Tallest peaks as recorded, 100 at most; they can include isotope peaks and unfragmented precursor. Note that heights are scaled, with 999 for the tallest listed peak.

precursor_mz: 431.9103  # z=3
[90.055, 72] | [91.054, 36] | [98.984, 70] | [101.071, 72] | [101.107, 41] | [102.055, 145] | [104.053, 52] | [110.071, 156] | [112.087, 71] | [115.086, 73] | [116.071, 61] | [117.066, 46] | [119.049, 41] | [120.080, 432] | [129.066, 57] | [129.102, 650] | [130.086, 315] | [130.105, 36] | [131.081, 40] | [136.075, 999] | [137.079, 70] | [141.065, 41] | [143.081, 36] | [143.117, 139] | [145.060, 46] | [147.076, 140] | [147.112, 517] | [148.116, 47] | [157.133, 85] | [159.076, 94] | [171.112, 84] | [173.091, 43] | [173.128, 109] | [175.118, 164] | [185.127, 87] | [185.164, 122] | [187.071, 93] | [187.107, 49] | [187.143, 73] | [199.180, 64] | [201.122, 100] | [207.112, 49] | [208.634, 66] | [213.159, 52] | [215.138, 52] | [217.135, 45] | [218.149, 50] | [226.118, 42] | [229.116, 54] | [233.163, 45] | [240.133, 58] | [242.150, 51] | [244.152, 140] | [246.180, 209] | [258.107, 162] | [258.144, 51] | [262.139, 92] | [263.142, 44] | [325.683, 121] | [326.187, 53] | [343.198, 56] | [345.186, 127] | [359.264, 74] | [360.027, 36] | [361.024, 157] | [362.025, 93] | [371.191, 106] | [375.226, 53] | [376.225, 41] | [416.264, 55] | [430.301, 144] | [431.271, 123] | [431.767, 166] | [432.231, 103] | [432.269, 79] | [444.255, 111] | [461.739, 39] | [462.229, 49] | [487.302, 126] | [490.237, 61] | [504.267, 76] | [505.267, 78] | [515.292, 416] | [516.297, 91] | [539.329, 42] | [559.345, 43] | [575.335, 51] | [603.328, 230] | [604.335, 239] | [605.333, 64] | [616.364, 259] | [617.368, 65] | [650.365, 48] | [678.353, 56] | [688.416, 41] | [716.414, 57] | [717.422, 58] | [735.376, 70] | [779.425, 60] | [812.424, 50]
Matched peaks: 136.075 -> imm(Y), 129.102 -> y1-H2O, 147.112 -> y1, 515.292 -> b5, 130.086 -> y1-NH3, 616.364 -> y6, 246.180 -> y2, 258.107 -> int. GEA, 102.055 -> imm(E), 430.301 -> y4, 345.186 -> b3, 444.255 -> b4, 371.191 -> int. GEAL, 516.297 -> b5 iso1, 359.264 -> y3, 112.087 -> imm(R-NH3), 137.079 -> imm(Y) iso1, 735.376 -> b7, 617.368 -> y6 iso1, 779.425 -> y7, 678.353 -> b6, 148.116 -> y1 iso1, 559.345 -> y5, 101.107 -> imm(K), 130.105 -> y1-H2O iso1
Peptide candidates: {"STRVAYGEALVK": 0.99}
Mods: none
Molecular formula: C57H96N16O18
Matched intensity: 44%
Backbone bonds with an ion: 9 of 11
Precursor neutral mass: 1292.709 Da
Order not shown by the fragments: S1-R3

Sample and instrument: The enzyme used for digestion was trypsin. These are HCD spectra acquired on Q Exactive Plus.